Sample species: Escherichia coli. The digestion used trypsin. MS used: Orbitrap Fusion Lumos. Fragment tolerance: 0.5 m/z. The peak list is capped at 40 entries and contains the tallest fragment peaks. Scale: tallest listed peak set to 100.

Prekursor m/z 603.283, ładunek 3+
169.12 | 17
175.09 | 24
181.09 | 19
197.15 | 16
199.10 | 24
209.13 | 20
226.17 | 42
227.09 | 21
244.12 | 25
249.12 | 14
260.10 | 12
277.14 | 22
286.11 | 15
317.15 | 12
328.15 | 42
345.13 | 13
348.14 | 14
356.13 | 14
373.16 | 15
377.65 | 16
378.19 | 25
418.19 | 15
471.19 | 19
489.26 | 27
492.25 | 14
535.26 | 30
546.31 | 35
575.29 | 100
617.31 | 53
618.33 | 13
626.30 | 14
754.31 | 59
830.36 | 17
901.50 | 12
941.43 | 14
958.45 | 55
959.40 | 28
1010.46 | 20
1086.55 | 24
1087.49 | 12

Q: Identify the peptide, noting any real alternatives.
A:
* ENFEAMQGFHAGWRK: 0.99

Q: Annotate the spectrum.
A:
754.31 → y6
958.45 → y8
617.31 → y5
546.31 → y4
959.40 → y8 13C
489.26 → y3
244.12 → b2
1086.55 → y9
377.65 → y6++
286.11 → y2-NH3
373.16 → b3-H2O
941.43 → y8-NH3
618.33 → y5 13C
1087.49 → y9 13C
901.50 → y7

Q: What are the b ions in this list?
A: b2.